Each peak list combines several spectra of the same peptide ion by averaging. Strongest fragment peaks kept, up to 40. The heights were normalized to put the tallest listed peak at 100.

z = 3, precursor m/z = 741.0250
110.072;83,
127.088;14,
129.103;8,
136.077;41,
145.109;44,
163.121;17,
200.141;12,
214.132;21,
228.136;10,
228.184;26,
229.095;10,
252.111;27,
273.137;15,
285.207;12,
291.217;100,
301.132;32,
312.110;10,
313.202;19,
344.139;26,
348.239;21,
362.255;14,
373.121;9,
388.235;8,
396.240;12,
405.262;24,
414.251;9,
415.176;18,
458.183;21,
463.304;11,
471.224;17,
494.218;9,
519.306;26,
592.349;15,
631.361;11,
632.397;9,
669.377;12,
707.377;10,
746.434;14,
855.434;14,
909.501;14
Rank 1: (+144.10)-S(+79.97)VTPC(+57.02)DMNK(+144.10)LDETAK(+144.10) (0.98)
Modified residues: an iTRAQ 4-plex tag on the N-terminus, phosphorylation on S1, carbamidomethylation on C5, an iTRAQ 4-plex tag on K9 and an iTRAQ 4-plex tag on K15
Elemental formula: C81[13C]9H154N22[15N]3O33PS2
Bond coverage: 8 of 14
Protein match: Glideosome-associated protein 45 (GAP45, Q8I5I8)
Organism: Plasmodium falciparum
Fragment ions: 145.109 whole tag, 291.217 y1+, 312.110 b1+, 313.202 b2-H3PO4+, 362.255 y2+, 373.121 int. PC(+57.02)D, 414.251 b3-H3PO4+, 463.304 y3+, 494.218 b3-H2O+, 592.349 y4+, 669.377 y9++, 707.377 y5+, 855.434 y12++

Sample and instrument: Source organism: Plasmodium falciparum. Which fragmentation method? HCD.